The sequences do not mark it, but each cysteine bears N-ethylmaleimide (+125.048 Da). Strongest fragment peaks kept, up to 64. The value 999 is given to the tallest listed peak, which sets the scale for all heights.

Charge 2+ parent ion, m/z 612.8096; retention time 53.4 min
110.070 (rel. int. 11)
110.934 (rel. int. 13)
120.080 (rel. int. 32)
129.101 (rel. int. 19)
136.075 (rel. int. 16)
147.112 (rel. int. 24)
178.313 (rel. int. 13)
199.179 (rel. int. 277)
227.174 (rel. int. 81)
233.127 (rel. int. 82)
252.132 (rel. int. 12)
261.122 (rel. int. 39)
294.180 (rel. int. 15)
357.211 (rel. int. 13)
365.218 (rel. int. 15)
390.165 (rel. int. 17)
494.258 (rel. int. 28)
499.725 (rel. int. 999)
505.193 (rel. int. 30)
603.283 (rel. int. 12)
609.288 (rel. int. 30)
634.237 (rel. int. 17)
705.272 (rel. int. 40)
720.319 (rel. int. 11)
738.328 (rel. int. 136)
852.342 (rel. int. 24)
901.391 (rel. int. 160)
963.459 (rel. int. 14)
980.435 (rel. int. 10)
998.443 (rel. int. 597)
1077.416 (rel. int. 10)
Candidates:
1. IIPYEDEAFK (0.99)
Mods: none | Formula: C58H85N11O18 | Calculated monoisotopic mass: 1223.6074 Da | Precursor error: -2.3 ppm | Explained intensity: 96% | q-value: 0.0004
Ions assigned: immonium F = 120.080, y1-H2O+ = 129.101, immonium Y = 136.075, y1+ = 147.112, a2+ = 199.179, b2+ = 227.174, internal PY-CO = 233.127, internal PY = 261.122, y2+ = 294.180, y3+ = 365.218, internal PYE = 390.165, y4+ = 494.258, y8++ = 499.725, internal PYED = 505.193, y5+ = 609.288, internal PYEDE = 634.237, internal PYEDEA = 705.272, y6-H2O+ = 720.319, y6+ = 738.328, y7+ = 901.391, y8-H2O+ = 980.435, y8+ = 998.443

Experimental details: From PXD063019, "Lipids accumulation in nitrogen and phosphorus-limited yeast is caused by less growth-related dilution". Organisms in this study: Yarrowia lipolytica and Rhodotorula toruloides. The sample: strain: IFO0880; material: cells; method: label-free data-dependent acquisition, Orbitrap Fusion Lumos. Digestion was done with trypsin. Fragmentation by HCD.